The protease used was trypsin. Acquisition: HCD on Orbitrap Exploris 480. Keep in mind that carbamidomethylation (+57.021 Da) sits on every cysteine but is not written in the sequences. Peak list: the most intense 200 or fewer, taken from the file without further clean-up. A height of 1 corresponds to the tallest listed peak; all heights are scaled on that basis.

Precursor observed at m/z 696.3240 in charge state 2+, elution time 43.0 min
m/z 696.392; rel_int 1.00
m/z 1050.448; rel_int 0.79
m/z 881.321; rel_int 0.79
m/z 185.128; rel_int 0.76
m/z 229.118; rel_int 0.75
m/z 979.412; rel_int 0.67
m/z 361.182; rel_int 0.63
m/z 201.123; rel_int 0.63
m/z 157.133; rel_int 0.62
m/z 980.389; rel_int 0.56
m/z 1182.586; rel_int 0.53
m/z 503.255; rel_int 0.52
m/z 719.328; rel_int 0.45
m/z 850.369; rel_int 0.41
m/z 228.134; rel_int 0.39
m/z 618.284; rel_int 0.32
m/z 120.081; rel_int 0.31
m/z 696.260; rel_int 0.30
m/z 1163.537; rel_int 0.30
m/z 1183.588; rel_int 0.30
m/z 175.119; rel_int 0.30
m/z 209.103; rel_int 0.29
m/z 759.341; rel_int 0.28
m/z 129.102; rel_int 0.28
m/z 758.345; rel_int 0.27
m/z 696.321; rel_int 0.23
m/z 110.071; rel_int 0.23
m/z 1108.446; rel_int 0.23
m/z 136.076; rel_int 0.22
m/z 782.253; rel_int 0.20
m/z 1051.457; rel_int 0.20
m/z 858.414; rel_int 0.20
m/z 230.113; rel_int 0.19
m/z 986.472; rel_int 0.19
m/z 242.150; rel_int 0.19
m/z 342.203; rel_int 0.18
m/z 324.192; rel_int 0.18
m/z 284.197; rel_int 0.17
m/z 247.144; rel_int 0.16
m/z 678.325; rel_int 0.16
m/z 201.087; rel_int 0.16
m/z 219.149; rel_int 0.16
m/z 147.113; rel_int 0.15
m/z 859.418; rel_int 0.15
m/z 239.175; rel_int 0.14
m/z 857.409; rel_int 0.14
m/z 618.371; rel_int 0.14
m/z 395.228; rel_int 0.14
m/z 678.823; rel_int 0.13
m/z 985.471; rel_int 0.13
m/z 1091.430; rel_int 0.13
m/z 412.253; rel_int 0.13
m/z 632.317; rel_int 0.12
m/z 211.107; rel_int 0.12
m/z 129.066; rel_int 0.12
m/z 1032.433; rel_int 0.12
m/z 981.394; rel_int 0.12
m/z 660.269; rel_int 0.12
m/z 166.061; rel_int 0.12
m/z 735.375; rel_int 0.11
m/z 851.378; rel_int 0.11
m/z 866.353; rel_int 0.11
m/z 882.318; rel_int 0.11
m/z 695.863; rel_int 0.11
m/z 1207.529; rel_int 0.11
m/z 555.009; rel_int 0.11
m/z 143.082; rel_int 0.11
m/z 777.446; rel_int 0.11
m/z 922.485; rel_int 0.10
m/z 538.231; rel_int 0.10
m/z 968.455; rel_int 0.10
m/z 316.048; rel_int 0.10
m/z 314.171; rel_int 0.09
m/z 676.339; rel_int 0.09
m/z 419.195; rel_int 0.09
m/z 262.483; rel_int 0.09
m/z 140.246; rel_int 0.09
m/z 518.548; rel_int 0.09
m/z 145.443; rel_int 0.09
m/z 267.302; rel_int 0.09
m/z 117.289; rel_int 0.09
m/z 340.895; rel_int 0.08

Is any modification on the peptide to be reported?
No reportable modification.

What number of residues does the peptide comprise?
Its length is 13 residues.

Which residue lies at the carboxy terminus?
R = arginine.

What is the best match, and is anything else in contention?
EVLAEMTDGGVDR
Confidence: very strong

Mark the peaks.
175.119 → y1
201.123 → a2
211.107 → b2-H2O
229.118 → b2
284.197 → int. VLA
314.171 → int. LAE
324.192 → b3-H2O
342.203 → b3
395.228 → b4-H2O
503.255 → y5
618.284 → y6
696.321 → prec++
719.328 → y7
850.369 → y8
851.378 → y8 M+1
979.412 → y9
1032.433 → y10-H2O
1050.448 → y10
1051.457 → y10 M+1
1163.537 → y11

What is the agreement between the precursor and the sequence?
Computed m/z 696.3272, giving -4.6 ppm error.

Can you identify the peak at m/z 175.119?
Peak m/z 175.119 -> y1: the last residue (R), charge 1+.